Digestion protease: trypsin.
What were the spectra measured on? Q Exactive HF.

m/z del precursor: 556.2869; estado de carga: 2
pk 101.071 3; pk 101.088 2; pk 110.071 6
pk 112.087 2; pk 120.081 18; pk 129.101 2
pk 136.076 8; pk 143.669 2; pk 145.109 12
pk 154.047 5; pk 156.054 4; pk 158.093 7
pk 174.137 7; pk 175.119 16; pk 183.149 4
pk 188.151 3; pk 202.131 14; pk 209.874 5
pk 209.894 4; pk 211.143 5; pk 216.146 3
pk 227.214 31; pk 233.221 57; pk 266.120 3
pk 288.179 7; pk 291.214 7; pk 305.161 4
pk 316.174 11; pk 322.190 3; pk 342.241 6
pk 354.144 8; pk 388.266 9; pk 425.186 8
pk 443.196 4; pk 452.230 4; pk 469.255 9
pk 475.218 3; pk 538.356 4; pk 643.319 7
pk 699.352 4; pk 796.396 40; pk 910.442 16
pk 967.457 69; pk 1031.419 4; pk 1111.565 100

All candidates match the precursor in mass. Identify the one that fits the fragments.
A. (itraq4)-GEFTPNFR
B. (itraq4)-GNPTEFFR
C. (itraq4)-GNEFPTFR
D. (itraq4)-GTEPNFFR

B, (itraq4)-GNPTEFFR. In terms of matched b and y ions, the counts are 4 for A, 9 for B, 6 for C and 6 for D.

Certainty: 99%
Annotation: 175.12 (y1), 322.19 (y2), 469.26 (y3), 699.35 (y5), 796.40 (y6), 910.44 (y7), 202.13 (b1), 316.17 (b2), 643.32 (b5), 158.09 (y1-NH3), 305.16 (y2-NH3), 452.23 (y3-NH3), 174.14 (a1), 288.18 (a2), 1111.57 (parent), 475.22 (int(PTEF)), 112.09 (R-NH3 immonium), 120.08 (F immonium), 145.11 (cleaved tag)